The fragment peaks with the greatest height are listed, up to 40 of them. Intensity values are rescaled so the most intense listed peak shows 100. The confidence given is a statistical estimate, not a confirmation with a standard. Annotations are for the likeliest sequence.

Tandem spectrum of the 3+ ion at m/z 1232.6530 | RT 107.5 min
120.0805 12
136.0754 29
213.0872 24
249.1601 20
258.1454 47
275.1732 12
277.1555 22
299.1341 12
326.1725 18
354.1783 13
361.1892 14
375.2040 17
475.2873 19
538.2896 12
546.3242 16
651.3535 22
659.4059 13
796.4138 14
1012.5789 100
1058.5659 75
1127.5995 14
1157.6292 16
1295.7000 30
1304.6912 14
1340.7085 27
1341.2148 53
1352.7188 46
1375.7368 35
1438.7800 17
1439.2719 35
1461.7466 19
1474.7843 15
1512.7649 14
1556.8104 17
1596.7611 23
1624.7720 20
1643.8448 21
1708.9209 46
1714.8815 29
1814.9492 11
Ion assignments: 120.0805: immonium F | 258.1454: b3 | 1058.5659: y10 | 1157.6292: y11 | 1295.7000: b13-H2O | 1304.6912: y12 | 1340.7085: y26^2 | 1341.2148: y26^2 M+1 | 1375.7368: y13 | 1438.7800: y28^2 | 1439.2719: y28^2 M+1 | 1708.9209: y16
Likeliest peptide: SAVVSQTFPVPLSVSTASTQPHVAFVPSPASPFSLR
Reliability: 0.90
Alternatives: none in contention
Formula: C169H263N43O50
Calculated monoisotopic mass: 3694.9359 Da
Share of listed intensity explained: 40%
From protein: Pyruvate dehydrogenase complex subunit PDH-E3I (PDHE3I, S8GG49)
Residues: 61-96
Observed mass: 3694.937 Da

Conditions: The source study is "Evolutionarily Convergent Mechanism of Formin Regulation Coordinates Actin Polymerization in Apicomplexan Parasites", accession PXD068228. Species sampled: Toxoplasma gondii ME49. Recorded for this sample: strain: ME49; extract: in-gel tryptic digest. For digestion, trypsin was used. Analysis was carried out on Orbitrap Eclipse.